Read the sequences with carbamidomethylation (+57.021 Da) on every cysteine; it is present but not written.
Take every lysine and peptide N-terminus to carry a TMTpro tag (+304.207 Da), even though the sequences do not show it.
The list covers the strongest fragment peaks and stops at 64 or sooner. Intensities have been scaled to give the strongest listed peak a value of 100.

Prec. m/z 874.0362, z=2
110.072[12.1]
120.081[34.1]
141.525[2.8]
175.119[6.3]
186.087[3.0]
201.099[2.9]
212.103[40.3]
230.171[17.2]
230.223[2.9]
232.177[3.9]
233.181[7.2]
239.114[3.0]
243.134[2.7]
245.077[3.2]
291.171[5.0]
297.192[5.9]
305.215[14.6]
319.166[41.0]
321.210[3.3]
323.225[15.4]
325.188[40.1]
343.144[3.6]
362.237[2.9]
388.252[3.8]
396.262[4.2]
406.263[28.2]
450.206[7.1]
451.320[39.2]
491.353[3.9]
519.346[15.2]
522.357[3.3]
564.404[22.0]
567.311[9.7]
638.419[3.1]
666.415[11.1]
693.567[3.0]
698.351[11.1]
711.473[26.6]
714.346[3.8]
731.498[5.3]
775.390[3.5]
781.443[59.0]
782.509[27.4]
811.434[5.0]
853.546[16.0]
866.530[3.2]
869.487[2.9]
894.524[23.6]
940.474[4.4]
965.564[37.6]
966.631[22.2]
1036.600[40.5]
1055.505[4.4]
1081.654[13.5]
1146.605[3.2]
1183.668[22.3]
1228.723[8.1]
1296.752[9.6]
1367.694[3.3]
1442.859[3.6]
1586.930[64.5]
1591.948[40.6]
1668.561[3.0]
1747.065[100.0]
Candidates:
1. TLFDLAAFLK (prob. 99%)
Precursor mass error: +0.1 ppm
Explained intensity: 58%
Backbone bonds with an ion: 9 of 9
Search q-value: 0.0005
Protein match: Mitochondrial import inner membrane translocase subunit TIM50 (TIMM50, A0A9F2QYU3)
Residues: 237-246
Matched peaks: y1 (451.320) | y2 (564.404) | y3 (711.473) | y4 (782.509) | y5 (853.546) | y6 (966.631) | y7 (1081.654) | y8 (1228.723) | b1 (406.263) | b2 (519.346) | b3 (666.415) | b4 (781.443) | b5 (894.524) | b6 (965.564) | b7 (1036.600) | b8 (1183.668) | b9 (1296.752) | a2 (491.353) | a3 (638.419) | a5 (866.530) | precursor (1747.065) | imm(F) (120.081) | cleaved tag (305.215)

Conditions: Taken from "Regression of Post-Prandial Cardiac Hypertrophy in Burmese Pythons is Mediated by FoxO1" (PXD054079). The sample was sourced from Python bivittatus. The sample: material: heart ventricle tissue; mixed: pooled feeding timepoints (TMT multiplex). Protein digestion was performed with trypsin. Data were collected on Q Exactive HF-X. Fragment peaks have been charge-reduced to 1+ wherever their charge could be determined.